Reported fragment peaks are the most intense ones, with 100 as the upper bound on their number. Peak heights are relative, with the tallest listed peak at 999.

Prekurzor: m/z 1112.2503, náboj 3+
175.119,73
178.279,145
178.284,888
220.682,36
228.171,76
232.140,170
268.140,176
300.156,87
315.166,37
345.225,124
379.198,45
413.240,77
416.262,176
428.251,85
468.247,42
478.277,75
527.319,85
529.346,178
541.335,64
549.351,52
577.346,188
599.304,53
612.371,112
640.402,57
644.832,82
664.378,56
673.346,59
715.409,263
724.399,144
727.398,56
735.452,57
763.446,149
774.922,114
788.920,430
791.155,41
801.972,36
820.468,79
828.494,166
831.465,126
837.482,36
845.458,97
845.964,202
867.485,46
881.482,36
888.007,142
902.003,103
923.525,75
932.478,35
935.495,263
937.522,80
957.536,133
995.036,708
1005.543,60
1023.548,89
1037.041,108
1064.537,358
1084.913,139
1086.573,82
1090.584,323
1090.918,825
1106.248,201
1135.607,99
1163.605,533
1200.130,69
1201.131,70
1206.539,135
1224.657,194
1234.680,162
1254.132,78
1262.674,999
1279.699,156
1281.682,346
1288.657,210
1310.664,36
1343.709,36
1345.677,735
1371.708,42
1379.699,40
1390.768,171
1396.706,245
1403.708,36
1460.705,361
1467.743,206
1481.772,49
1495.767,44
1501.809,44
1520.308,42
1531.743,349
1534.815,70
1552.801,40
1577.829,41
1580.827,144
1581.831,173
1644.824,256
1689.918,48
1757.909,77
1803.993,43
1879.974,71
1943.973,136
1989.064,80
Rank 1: no confident match
Neutral mass: 3333.729 Da

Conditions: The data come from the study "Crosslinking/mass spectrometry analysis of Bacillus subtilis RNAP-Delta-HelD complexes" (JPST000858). Crosslinking mass spectrometry was used to probe how binding of the delta subunit and HelD reshapes Bacillus subtilis RNA polymerase. RNAP purified from a helD/rpoE deletion strain was assembled alone, with delta, with HelD, or with both. Each complex was crosslinked with sulfo-SDA and analysed unfractionated and as size-exclusion fractions enriched for crosslinked peptides. Recorded for this sample: organism: Bacillus subtilis; material: purified RNA polymerase complex; genotype: RNAP from helD and rpoE (delta) deletion strain; treatment: none (RNAP alone); extract: SEC-enriched crosslinked peptides; fraction: SEC fraction 5. Protease used: trypsin. Spectra from Orbitrap Fusion Lumos.